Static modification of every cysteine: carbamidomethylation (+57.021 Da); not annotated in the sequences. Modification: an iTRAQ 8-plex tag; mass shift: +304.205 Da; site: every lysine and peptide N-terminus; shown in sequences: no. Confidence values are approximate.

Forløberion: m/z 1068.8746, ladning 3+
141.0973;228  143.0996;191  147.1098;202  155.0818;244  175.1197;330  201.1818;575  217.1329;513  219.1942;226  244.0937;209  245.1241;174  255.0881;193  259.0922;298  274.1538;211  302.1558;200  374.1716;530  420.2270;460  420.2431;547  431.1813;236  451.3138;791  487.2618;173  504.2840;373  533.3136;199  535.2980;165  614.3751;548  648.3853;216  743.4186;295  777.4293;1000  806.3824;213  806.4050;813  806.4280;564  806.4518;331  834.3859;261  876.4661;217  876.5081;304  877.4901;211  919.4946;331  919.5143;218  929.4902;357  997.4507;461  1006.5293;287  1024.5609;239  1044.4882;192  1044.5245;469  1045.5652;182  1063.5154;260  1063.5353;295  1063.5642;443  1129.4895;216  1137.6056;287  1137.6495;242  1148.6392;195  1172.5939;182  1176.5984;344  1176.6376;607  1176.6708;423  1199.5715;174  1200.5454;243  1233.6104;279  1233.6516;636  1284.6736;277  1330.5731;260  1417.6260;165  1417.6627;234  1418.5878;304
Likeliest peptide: DLTGDISGLGPFELEALQDWEYK
Confidence: 50%
Alternative assignments: DLTGDISGLGPFEIEALQDWEYK [50%]
These differ only by I and L, which have the same mass.
Measured neutral mass: 3203.602 Da
Peak identities under the best match:
451.31,y1
614.38,y2
743.42,y3
929.49,y4
1044.52,y5
1172.59,y6
420.24,b1
533.31,b2
806.43,b5
919.49,b6
1006.53,b7
1063.56,b8
1176.64,b9
1233.65,b10
1148.64,a9
374.17,PFE internal

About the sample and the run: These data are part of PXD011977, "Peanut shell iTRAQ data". Organism(s): Arachis hypogaea. Sample conditions: run type: fraction series; material: shell; extract: high-pH reversed-phase peptide fraction; itraq channels: mixed treatment conditions. Digestion protease: trypsin. MS instrument: TripleTOF 5600.